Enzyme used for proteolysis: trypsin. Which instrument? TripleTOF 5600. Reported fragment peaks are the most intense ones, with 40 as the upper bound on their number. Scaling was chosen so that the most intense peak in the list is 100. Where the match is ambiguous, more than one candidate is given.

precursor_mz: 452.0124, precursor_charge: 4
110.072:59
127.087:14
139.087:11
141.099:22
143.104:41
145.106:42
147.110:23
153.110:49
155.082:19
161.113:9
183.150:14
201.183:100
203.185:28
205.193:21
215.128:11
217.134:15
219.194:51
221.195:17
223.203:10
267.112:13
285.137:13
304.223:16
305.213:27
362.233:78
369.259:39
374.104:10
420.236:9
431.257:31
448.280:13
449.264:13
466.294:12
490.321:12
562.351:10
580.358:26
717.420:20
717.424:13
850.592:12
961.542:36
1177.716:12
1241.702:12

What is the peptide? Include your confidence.
1. [iTRAQ8plex]-GSQGPLPFHEK[iTRAQ8plex], 0.99

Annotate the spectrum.
580.358 = y2 | 717.420 = y3 | 961.542 = y5 | 362.233 = b1 | 449.264 = b2 | 562.351 = y2-H2O | 431.257 = b2-H2O | 110.072 = imm. H | 305.213 = cleaved tag

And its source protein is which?
Mitochondrial dicarboxylate carrier (SLC25A10, Q9UBX3), residues 92 to 102.

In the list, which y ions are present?
y2, y3 and y5.

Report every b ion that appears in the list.
b1 and b2.